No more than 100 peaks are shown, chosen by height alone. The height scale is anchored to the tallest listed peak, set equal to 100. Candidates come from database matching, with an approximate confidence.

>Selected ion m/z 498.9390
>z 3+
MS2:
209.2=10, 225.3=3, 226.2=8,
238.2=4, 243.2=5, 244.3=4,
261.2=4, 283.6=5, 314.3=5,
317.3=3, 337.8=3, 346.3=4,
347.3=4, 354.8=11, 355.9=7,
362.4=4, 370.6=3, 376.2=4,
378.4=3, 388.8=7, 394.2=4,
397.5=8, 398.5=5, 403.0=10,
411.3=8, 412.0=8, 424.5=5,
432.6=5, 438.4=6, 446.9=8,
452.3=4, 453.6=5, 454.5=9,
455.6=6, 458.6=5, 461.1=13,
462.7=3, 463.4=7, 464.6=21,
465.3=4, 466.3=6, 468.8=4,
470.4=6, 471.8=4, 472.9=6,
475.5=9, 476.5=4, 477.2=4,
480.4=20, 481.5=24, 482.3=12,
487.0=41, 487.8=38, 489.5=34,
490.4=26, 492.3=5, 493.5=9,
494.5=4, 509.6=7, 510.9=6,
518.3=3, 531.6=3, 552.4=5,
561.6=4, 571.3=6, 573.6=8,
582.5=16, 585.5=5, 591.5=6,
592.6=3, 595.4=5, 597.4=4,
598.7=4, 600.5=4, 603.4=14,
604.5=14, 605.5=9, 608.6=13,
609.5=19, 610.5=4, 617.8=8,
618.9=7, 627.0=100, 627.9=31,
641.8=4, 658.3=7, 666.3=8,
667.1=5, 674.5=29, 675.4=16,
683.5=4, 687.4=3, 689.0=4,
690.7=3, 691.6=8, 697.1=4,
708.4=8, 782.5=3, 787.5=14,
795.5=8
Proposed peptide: NKAQEHLAQTLNK, 0.99
Precursor error: +0.1 ppm; Intensity explained: 25%; Bond coverage: 8 of 12; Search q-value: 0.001; Stretches of unproven order: A3-E5, T10-L11, N12-K13
Annotation: 261.2 -> y2 | 475.5 -> y4 | 603.4 -> y5 | 674.5 -> y6 | 787.5 -> y7 | 627.0 -> y11++ | 461.1 -> y12+++ | 571.3 -> b5 | 708.4 -> b6 | 354.8 -> b6++ | 582.5 -> y10-H2O++ | 675.4 -> y6 M+1

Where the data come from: Organisms in this study: Bathymodiolus thermophilus and Bathymodiolus azoricus. The sample: material: gill tissue. Digestion: trypsin. Fragments were measured at unit resolution, so match them within 0.5 m/z.